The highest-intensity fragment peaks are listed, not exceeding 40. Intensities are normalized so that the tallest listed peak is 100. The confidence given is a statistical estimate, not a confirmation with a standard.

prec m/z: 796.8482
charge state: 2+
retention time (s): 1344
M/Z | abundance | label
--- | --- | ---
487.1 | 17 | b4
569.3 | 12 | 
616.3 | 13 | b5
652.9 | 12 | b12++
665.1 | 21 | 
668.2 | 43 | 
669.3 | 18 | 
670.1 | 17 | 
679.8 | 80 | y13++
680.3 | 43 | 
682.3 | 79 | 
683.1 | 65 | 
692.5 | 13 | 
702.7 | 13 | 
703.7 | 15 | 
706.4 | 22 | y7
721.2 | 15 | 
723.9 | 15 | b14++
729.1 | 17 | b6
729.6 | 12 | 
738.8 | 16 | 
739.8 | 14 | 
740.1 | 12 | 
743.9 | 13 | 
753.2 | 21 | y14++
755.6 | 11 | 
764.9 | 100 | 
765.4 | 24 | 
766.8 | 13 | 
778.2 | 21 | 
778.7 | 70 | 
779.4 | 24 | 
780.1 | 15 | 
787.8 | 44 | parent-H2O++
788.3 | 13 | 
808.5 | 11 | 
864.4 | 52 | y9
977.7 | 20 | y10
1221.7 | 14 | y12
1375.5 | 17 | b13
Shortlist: {"SM(+15.99)HDELGTSSQDAAK": "99%"}
PTMs: oxidation on M2
Formula: C62H101N19O28S
Calculated mass: 1591.6784 Da
Bond coverage: 10 of 14
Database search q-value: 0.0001
Observed mass: 1591.682 Da

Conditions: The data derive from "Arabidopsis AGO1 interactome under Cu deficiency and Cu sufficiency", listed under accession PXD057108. The origin of the sample is Arabidopsis thaliana. Sample conditions: strain: Col-0; material: seedlings; time: 12 days growth; extract: Strep-Tactin affinity purification of TST-AGO1 complexes. Proteolysis: trypsin. For these measurements the instrument was Orbitrap Fusion and fragmentation was done by CID. Low-resolution MS/MS; allow 0.5 m/z on fragment masses.